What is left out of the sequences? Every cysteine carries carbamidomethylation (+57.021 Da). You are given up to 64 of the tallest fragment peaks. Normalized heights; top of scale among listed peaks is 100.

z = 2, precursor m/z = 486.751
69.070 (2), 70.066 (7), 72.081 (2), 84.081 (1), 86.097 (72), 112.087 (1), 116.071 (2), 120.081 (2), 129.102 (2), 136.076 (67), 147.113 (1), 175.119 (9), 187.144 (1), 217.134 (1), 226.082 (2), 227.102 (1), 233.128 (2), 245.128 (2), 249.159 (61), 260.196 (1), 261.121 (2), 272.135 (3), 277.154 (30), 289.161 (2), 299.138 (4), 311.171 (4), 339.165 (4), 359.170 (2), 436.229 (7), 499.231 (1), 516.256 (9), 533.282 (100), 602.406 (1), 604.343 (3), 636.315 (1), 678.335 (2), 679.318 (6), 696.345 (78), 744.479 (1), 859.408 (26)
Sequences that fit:
1. IYYPFNR | 0.99
Mods: none
Calculated monoisotopic mass: 971.4865 Da
Explained intensity: 93%
Bonds covered: 6 of 6
Protein: Putative subtilase family protein (NCAV_0189, A0A2K5AP55)
Location: 1034-1040
Organism: Candidatus Nitrosocaldus
Assigned peaks:
533.282 → y4
696.345 → y5
86.097 → Imm-L/I
136.076 → Imm-Y
249.159 → a2
277.154 → b2
859.408 → y6
175.119 → y1
516.256 → y4-NH3
70.066 → Imm-P
436.229 → y3
679.318 → y5-NH3
272.135 → y2-NH3
261.121 → YP internal
359.170 → PFN internal
289.161 → y2
233.128 → YP-CO internal
120.081 → Imm-F
245.128 → PF internal
217.134 → PF-CO internal
112.087 → Imm-R-NH3

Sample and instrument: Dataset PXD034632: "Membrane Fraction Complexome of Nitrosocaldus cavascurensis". Source species: Candidatus Nitrosocaldus cavascurensis. The sample: material: cell membrane fraction; medium: freshwater medium with 1 mM ammonium chloride and 1 mM pyruvate; setting: bioreactor batch culture at 68 °C, pH 7.0; extract: n-dodecyl-beta-D-maltoside solubilized membrane proteins, blue-native PAGE gel bands. Enzyme used for proteolysis: trypsin. Tandem mass spectra were obtained on Q Exactive HF. Charge deconvolution was applied to those fragments whose charge was readable.